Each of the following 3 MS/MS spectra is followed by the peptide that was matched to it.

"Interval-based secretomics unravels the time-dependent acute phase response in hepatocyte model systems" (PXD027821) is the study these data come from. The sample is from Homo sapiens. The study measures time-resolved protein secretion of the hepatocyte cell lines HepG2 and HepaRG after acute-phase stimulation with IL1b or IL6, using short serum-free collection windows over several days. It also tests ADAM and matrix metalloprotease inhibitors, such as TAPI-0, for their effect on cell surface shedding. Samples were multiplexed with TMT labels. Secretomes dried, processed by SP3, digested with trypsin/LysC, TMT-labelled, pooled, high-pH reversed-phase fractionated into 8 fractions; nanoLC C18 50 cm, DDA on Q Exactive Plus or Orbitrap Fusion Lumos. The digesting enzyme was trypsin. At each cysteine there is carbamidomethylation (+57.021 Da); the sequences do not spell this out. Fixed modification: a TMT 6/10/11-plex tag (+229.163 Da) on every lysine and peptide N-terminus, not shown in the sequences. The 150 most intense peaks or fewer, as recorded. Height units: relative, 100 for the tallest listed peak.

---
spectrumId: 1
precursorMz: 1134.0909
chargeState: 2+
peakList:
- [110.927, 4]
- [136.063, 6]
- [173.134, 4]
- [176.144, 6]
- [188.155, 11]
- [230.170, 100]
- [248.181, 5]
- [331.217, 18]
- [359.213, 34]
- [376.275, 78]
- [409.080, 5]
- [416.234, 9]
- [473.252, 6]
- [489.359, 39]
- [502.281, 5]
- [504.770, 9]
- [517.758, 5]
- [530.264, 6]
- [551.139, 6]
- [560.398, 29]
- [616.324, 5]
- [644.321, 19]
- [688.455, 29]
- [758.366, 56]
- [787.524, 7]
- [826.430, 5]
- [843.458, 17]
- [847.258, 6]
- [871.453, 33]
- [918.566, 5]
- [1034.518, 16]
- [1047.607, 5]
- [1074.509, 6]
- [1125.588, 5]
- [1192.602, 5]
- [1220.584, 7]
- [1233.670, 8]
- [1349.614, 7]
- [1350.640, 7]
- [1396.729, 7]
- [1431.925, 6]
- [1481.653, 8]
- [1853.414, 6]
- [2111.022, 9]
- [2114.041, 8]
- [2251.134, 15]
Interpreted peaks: 230.17 -> intact tag, 331.22 -> a1, 359.21 -> b1, 376.28 -> y1, 416.23 -> b2, 473.25 -> b3, 489.36 -> y2, 560.40 -> y3, 616.32 -> a5, 644.32 -> b5, 688.46 -> y4, 758.37 -> b6, 787.52 -> y5, 843.46 -> a7, 871.45 -> b7, 918.57 -> y6, 1034.52 -> b8, 1047.61 -> y7, 1074.51 -> b9-NH3, 1125.59 -> precursor-NH3²⁺, 1220.58 -> b10, 1233.67 -> y9, 1349.61 -> b11, 1396.73 -> y10
Likeliest peptide: EGGGNNLYGEEMVQALK
Probability correct: 99%
Chemical formula: C92[13C]8H161N23[15N]2O32S; Monoisotopic mass: 2266.1669 Da; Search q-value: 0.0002

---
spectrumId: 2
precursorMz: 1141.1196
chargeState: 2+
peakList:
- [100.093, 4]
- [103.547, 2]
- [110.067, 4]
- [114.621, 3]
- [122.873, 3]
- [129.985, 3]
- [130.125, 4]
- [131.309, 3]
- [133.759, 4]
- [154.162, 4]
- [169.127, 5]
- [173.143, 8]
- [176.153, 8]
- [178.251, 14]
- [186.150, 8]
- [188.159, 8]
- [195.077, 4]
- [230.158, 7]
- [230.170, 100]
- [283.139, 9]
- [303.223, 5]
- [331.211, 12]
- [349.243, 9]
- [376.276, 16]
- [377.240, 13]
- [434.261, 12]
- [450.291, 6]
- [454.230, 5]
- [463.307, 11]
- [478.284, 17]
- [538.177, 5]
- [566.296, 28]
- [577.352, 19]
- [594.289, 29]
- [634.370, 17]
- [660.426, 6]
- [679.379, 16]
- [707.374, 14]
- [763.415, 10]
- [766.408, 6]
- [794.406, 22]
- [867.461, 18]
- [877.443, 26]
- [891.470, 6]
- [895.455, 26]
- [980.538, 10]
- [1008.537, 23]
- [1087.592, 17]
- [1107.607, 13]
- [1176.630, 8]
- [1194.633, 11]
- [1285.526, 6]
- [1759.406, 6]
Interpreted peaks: 230.17 -> intact tag, 349.24 -> a1, 376.28 -> y1, 377.24 -> b1, 434.26 -> b2, 454.23 -> PVQE internal, 463.31 -> y2, 566.30 -> a3, 577.35 -> y3, 594.29 -> b3, 634.37 -> y4, 679.38 -> a4, 707.37 -> b4, 763.42 -> y5, 766.41 -> a5, 794.41 -> b5, 867.46 -> a6, 877.44 -> b6-H2O, 891.47 -> y6, 895.46 -> b6, 980.54 -> a7, 1008.54 -> b7, 1087.59 -> y8, 1107.61 -> b8, 1176.63 -> b9-H2O, 1194.63 -> b9
Likeliest peptide: FGCISTLVSPVQEGNSK
Probability correct: 99%
Chemical formula: C94[13C]8H167N23[15N]2O31S; Monoisotopic mass: 2280.2190 Da; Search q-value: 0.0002

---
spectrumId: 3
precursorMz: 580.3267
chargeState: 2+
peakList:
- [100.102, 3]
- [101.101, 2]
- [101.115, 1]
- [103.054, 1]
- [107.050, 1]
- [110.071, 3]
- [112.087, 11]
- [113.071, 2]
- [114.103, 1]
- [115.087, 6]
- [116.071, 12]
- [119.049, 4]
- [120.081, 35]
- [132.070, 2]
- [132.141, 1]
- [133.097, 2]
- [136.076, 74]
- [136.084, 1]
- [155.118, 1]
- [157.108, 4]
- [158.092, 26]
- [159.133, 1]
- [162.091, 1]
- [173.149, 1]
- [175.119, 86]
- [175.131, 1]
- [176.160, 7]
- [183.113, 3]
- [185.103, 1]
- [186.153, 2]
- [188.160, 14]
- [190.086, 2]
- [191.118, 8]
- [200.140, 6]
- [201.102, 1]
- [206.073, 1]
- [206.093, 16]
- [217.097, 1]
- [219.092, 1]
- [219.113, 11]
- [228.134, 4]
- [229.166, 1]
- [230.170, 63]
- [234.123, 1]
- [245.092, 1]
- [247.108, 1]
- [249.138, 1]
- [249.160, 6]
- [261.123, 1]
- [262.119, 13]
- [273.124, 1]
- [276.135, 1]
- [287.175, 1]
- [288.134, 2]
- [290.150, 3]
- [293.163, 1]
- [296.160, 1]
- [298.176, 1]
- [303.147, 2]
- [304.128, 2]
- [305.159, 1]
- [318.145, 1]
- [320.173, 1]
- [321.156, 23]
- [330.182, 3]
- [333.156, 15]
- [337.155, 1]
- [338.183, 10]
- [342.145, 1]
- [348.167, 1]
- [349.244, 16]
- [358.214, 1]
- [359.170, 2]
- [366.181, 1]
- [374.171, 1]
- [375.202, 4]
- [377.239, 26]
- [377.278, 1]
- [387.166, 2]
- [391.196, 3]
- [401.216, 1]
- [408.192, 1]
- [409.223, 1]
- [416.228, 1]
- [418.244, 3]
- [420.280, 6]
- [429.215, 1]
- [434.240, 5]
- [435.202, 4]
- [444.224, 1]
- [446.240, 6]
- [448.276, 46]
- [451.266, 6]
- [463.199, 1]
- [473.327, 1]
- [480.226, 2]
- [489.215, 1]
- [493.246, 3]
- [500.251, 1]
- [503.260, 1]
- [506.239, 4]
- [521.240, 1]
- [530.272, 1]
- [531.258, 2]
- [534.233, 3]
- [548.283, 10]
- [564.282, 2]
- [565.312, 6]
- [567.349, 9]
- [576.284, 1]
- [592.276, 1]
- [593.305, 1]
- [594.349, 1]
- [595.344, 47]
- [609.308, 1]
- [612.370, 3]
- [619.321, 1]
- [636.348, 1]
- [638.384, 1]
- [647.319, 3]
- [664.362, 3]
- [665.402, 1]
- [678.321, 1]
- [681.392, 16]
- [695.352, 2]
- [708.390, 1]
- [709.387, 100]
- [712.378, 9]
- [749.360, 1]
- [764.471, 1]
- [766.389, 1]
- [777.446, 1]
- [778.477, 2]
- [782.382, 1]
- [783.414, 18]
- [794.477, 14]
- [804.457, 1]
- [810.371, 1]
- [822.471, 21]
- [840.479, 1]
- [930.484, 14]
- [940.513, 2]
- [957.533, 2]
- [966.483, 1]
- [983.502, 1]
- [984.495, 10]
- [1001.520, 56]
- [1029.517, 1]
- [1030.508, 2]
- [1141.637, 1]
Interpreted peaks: 112.09 -> Imm-R-NH3, 120.08 -> Imm-F, 136.08 -> Imm-Y, 157.11 -> y1-H2O, 158.09 -> y1-NH3, 175.12 -> y1, 191.12 -> AF-CO internal, 200.14 -> NL-CO internal, 219.11 -> AF internal, 228.13 -> NL internal, 230.17 -> intact tag, 234.12 -> FN-CO internal, 262.12 -> FN internal, 320.17 -> y2-H2O, 321.16 -> y2-NH3, 333.16 -> AFN internal, 338.18 -> y2, 349.24 -> a1, 375.20 -> FNL internal, 377.24 -> b1, 391.20 -> NLY internal, 420.28 -> a2, 434.24 -> y3-NH3, 446.24 -> AFNL internal, 448.28 -> b2, 451.27 -> y3, 548.28 -> y4-NH3, 565.31 -> y4, 567.35 -> a3, 595.34 -> b3, 681.39 -> a4, 695.35 -> y5-NH3, 709.39 -> b4, 712.38 -> y5, 766.39 -> y6-NH3, 783.41 -> y6, 794.48 -> a5, 804.46 -> b5-H2O, 822.47 -> b5
Likeliest peptide: FAFNLYR
Probability correct: 99%
Chemical formula: C54[13C]4H83N12[15N]O12; Monoisotopic mass: 1158.6389 Da; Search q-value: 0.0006